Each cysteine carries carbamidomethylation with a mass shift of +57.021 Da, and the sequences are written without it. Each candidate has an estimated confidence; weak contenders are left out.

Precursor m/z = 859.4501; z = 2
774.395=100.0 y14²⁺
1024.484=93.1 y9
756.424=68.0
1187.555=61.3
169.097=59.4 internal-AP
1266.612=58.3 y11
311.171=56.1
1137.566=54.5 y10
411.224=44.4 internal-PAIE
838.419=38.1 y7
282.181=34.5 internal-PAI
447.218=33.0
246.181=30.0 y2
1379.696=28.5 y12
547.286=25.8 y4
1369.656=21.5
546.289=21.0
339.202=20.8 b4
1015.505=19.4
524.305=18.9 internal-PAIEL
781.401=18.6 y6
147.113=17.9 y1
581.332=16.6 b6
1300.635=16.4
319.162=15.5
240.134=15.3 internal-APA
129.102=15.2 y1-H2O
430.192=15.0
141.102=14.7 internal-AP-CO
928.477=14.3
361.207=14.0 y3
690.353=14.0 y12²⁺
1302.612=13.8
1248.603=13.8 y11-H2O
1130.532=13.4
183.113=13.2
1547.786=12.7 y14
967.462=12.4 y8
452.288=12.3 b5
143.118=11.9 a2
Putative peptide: VAPAIELGEGPHWDVK
Confidence in the match: high, 99%
Runners-up: none in contention
Mods: none | Chemical formula: C79H120N20O23 | Theoretical neutral mass: 1716.8835 Da | Precursor error: +1.2 ppm | Explained intensity: 68% | Bonds covered: 12 of 15 | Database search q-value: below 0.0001 | From protein: Regucalcin (100113493, A0A7M7R298) | Location: 8-23 | Taxon: Nasonia vitripennis | Measured neutral mass: 1716.886 Da

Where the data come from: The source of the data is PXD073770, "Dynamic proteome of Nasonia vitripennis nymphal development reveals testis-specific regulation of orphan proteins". The sample under study is from Nasonia vitripennis. Proteins were subjected to digestion with trypsin. Mass spectrometer: Q Exactive HF.